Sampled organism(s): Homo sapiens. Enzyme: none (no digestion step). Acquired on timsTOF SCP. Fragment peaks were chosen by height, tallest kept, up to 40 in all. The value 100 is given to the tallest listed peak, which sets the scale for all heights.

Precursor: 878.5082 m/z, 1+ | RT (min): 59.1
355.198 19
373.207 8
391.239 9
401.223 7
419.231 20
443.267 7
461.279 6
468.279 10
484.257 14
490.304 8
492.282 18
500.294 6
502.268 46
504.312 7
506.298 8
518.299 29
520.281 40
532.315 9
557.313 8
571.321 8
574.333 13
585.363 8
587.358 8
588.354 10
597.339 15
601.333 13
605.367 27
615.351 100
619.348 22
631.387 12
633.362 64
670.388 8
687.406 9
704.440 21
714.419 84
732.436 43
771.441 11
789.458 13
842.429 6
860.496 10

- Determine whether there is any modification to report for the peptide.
  Negative.

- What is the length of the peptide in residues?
  The peptide is 9 residues long.

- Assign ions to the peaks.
  b4-H2O = 355.198, b4 = 373.207, internal LGTF = 419.231, internal TFLV = 461.279, a5 = 492.282, b5-H2O = 502.268, y5 = 506.298, b5 = 520.281, a6 = 605.367, b6-H2O = 615.351, b6 = 633.362, a7 = 704.440, b7-H2O = 714.419, b7 = 732.436, b8-H2O = 771.441, b8 = 789.458, precursor-H2O = 860.496

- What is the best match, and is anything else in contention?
  #1 TLGTFLVGA (secure, 99%)

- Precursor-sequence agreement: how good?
  Theory gives m/z 878.4982; the error is then +11.4 ppm.

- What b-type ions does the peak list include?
  b4, b5, b6, b7 and b8.

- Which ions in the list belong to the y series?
  y5.